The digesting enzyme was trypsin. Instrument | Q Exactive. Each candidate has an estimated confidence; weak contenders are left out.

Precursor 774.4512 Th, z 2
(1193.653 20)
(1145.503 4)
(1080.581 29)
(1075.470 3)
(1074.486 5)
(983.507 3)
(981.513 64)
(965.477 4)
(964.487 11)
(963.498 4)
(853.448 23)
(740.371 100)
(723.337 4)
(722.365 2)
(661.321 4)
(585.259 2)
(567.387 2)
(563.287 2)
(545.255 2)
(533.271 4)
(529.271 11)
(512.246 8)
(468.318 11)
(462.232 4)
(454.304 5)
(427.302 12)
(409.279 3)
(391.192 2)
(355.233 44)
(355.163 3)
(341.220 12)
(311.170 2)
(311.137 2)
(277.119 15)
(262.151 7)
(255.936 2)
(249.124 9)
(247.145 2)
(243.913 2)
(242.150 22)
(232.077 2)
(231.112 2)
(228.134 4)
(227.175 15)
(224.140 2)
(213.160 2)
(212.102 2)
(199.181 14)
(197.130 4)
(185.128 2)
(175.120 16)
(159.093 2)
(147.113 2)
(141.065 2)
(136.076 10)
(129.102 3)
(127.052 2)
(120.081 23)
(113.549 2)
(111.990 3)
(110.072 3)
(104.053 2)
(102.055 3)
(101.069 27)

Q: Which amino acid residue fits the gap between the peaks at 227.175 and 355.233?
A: Subtraction gives 128.058, which matches the residue mass of glutamine (Q) (128.059).

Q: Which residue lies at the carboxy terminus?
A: Arginine, R.

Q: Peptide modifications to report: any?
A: No, there is none to report.

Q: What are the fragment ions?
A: 740.37 [y6]; 981.51 [y8]; 355.23 [b3]; 1080.58 [y9]; 853.45 [y7]; 242.15 [internal LQ]; 1193.65 [y10]; 175.12 [y1]; 227.18 [b2]; 199.18 [a2]; 341.22 [internal QLV]; 964.49 [y8-NH3]; 529.27 [y4]; 468.32 [b4]; 512.25 [y4-NH3]; 454.30 [internal LQLV]; 723.34 [y6-NH3]; 228.13 [internal VQ]; 963.50 [y8-H2O]; 355.16 [internal PQE]; 102.06 [imm. E]; 722.37 [y6-H2O]; 567.39 [b5]; 213.16 [internal LV]; 212.10 [internal PN]

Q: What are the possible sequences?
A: LLQLVQIPNPQER (prob. 99%)

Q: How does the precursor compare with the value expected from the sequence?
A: Calculated m/z 774.4488 implies an error of +3.0 ppm.

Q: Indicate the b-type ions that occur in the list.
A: b2, b3, b4 and b5.

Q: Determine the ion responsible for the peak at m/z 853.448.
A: The signal at m/z 853.448 is annotated y7: the last 7 residues (IPNPQER), charge 1+.